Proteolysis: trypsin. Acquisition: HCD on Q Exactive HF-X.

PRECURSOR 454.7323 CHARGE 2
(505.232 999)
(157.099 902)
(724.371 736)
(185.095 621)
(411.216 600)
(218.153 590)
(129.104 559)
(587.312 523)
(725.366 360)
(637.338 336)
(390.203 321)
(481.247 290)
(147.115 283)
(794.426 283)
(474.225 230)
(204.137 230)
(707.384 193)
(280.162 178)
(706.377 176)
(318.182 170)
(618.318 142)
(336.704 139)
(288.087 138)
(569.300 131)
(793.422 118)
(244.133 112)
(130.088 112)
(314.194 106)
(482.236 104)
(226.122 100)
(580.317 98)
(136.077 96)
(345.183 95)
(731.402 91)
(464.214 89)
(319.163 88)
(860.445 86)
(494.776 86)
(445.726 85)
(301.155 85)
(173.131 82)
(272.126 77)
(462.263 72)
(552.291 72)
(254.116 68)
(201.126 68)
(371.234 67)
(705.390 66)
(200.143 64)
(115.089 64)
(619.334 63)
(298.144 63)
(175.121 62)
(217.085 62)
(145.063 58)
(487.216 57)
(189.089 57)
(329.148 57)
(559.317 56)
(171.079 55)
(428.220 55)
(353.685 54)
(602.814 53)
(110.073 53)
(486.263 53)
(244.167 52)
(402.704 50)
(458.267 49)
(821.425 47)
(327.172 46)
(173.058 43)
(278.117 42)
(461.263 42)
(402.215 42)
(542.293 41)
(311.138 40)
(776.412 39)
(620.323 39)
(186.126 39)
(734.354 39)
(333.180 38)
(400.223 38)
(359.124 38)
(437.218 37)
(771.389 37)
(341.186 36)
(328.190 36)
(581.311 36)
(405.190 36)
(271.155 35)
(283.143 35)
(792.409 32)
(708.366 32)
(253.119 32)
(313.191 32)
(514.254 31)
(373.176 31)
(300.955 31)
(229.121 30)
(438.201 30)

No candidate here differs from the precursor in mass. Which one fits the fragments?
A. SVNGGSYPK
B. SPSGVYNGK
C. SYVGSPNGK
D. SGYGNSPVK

Answer: B
Matched b and y ions: 5 for A, 13 for B, 5 for C and 4 for D.

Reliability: secure
Peaks accounted for: 147.115 is y(1), 204.137 is y(2), 318.182 is y(3), 481.247 is y(4), 580.317 is y(5), 637.338 is y(6), 724.371 is y(7), 821.425 is y(8), 411.216 is y(8)^2, 185.095 is b(2), 272.126 is b(3), 329.148 is b(4), 428.220 is b(5), 129.104 is y(1)-H2O, 130.088 is y(1)-NH3, 186.126 is y(2)-H2O, 301.155 is y(3)-NH3, 353.685 is y(7)-H2O^2, 402.215 is y(8)-H2O^2, 402.704 is y(8)-NH3^2, 254.116 is b(3)-H2O, 311.138 is b(4)-H2O, 157.099 is a(2), 244.133 is a(3), 400.223 is a(5), 445.726 is prec-H2O^2, 341.186 is int(PSGV), 136.077 is immonium Y